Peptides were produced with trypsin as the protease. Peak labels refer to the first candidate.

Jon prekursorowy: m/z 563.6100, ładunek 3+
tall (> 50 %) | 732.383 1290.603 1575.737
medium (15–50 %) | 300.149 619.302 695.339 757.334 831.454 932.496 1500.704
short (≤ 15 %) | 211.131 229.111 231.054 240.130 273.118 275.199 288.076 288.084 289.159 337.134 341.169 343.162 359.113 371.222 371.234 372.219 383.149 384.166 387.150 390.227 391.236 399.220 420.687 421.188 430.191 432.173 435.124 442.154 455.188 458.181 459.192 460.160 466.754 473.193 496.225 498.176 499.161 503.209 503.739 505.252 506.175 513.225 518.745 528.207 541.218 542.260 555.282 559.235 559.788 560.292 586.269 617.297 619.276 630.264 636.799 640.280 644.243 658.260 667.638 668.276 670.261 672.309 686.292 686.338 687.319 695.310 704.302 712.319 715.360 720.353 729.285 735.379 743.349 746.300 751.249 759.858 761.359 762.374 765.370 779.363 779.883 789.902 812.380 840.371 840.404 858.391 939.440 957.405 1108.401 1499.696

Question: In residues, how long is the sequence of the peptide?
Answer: It contains 16 residues.

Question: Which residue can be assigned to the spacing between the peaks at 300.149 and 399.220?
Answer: The separation is 99.071, consistent with valine (V) at residue mass 99.068.

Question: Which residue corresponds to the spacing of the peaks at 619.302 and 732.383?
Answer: It works out to 113.081, which fits leucine or isoleucine (L/I) (residue mass 113.084).

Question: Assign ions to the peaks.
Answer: 390.23: y3+ | 505.25: y4+ | 619.30: y5+ | 732.38: y6+ | 831.45: y7+ | 932.50: y8+ | 466.75: y8++ | 559.79: y10++ | 617.30: y11++ | 1290.60: y12+ | 695.34: y13++ | 759.86: y14++ | 1575.74: y15+ | 300.15: b3+ | 399.22: b4+ | 686.29: b7+ | 757.33: b8+ | 858.39: b9+ | 372.22: y3-H2O+ | 715.36: y6-NH3+ | 636.80: y12-H2O++ | 686.34: y13-H2O++ | 1500.70: y14-H2O+ | 779.36: y15-H2O++ | 668.28: b7-H2O+ | 840.37: b9-H2O+ | 939.44: b10-H2O+ | 387.15: int. VGDD | 473.19: int. NDDK | 560.29: y10++ isotope

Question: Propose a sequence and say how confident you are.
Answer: LGEVGDDATVINDDKK, 99%